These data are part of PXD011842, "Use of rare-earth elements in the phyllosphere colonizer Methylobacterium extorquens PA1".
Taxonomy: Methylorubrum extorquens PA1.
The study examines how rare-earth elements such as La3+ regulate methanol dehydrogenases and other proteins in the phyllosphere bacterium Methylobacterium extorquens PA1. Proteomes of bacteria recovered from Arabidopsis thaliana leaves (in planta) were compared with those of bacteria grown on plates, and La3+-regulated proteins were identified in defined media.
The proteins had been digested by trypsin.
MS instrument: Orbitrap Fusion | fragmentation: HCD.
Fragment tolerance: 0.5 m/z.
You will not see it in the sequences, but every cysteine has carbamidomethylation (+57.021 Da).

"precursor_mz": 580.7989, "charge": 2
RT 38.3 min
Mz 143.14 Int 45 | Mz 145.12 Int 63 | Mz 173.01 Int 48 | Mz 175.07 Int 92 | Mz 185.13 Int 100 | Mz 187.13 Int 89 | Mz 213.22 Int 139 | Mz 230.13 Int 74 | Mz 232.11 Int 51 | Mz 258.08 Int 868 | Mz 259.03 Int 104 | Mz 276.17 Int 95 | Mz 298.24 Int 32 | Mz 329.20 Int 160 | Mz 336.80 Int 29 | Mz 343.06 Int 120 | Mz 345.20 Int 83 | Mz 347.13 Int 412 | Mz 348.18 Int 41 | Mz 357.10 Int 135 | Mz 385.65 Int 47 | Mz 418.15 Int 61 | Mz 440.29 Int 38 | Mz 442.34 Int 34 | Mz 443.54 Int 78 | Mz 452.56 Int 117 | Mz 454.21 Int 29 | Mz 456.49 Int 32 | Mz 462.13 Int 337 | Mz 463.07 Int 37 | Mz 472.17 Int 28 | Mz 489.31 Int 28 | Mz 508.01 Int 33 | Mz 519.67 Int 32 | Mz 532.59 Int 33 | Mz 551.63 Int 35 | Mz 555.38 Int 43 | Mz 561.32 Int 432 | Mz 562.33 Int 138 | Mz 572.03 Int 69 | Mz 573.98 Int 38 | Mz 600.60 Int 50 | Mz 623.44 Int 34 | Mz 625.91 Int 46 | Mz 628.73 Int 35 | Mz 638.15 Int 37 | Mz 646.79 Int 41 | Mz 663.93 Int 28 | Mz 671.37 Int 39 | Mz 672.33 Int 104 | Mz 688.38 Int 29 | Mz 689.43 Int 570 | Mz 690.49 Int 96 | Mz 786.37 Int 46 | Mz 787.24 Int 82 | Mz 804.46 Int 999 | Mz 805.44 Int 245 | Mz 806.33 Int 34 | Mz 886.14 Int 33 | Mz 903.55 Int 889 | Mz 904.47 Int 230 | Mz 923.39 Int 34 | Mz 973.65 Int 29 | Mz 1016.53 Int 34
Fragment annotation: [(175.07, "y1 +R"), (276.17, "y2 +T"), (347.13, "y3 +A"), (462.13, "y4 +D"), (561.32, "y5 +V"), (689.43, "y6 +Q"), (345.20, "y6²⁺"), (804.46, "y7 +D"), (903.55, "y8 +V"), (452.56, "y8²⁺"), (1016.53, "y9 +I"), (145.12, "b2 +SG"), (258.08, "b3 +I"), (357.10, "b4 +V"), (472.17, "b5 +D"), (672.33, "y6-NH3"), (787.24, "y7-NH3"), (454.21, "b5-H2O"), (230.13, "a3"), (329.20, "a4 or y3-H2O"), (463.07, "y4 M+1"), (562.33, "y5 M+1"), (690.49, "y6 M+1"), (805.44, "y7 M+1"), (904.47, "y8 M+1")]
Candidate sequences: {"SGIVDQVDATR": 0.99}
Theoretical neutral mass: 1159.5833 Da
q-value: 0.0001
Order not fixed by the main ion series: S1-G2